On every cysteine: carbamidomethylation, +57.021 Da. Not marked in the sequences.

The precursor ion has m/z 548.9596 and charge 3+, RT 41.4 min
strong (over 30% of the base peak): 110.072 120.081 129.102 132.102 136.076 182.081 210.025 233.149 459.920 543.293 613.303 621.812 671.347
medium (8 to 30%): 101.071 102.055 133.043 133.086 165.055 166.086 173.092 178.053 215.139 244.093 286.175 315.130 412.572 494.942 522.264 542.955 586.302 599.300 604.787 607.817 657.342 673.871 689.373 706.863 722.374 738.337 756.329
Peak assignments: 132.102 y1 +L, 233.149 y2 +T, 522.264 b9 2+, 621.812 b11 2+ +QA, 671.347 b12 2+ +V, 706.863 b13 2+ +A, 215.139 y2-H2O, 286.175 y3-H2O, 613.303 b11-NH3 2+, 542.955 parent-H2O 3+, 315.130 internal DQA, 101.071 imm(Q), 543.293 parent-H2O 3+ iso1
Best match: SSRKQQNVDQAVATL
Chance of being right: 90%
Molecular formula: C67H117N23O25
Monoisotopic mass: 1643.8591 Da
Precursor mass error: -1.3 ppm
Share of listed intensity explained: 35%
Cleavages seen: 5 of 14
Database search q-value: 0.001
Observed mass: 1643.857 Da
Specificity: one end was not made by the enzyme
Residues the ladder does not order: S1-D9, Q10-A11

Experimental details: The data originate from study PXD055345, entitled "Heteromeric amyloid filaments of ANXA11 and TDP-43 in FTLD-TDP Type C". This one is from Homo sapiens. Sarkosyl-insoluble filaments were extracted from cortex of individuals with FTLD-TDP Type C and analysed by chymotryptic peptide mass spectrometry. The aim was to identify the proteins that make up the filaments, including ANXA11 together with TDP-43. Runs are STAGE-tip peptide fractions from two individuals. Conditions of this sample: material: prefrontal cortex, sarkosyl-insoluble filament extract; clinical group: FTLD-TDP type C; extract: sarkosyl-insoluble, chymotrypsin digest; fraction: 2. Proteolysis was carried out with chymotrypsin. Instrument = Q Exactive Plus; fragmentation = HCD.